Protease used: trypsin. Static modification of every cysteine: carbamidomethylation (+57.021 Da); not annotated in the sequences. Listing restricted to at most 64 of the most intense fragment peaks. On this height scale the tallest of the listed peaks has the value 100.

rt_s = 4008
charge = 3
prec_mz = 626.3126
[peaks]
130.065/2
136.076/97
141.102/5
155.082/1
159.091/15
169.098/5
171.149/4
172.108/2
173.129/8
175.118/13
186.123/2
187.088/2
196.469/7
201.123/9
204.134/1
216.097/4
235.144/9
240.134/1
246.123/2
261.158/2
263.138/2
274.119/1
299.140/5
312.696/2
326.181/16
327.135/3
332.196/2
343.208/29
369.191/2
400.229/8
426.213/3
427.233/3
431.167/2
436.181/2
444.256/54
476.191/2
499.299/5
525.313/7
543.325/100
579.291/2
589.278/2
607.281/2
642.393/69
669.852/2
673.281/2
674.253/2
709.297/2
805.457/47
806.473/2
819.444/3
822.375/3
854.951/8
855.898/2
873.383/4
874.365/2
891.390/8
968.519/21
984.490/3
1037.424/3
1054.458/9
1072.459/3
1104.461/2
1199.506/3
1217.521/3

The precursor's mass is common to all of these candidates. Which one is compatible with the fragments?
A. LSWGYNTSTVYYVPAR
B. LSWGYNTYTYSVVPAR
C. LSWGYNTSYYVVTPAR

C
Matched b and y ions per candidate: 7 for A, 6 for B and 11 for C.

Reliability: 99%
Annotated peaks: y5 543.325, imm Y 136.076, y6 642.393, y4 444.256, y7 805.457, y3 343.208, y8 968.519, y3-NH3 326.181, imm W 159.091, y1 175.118, b2 201.123, internal-YV-CO 235.144, b9-H2O 1054.458, a2 173.129, b8-H2O 891.390, y5-H2O 525.313, internal-PA 169.098, internal-YY-CO 299.140, internal-PA-CO 141.102, internal-NT 216.097, b10-H2O 1217.521, y4-NH3 427.233, b7 822.375, b4-H2O 426.213, internal-YY 327.135, y3²⁺ 172.108, y6-H2O²⁺ 312.696, internal-SW-CO 246.123, b3-H2O 369.191, a5 579.291, b5 607.281, internal-YV 263.138, internal-GYNT 436.181, b5-H2O 589.278, internal-SW 274.119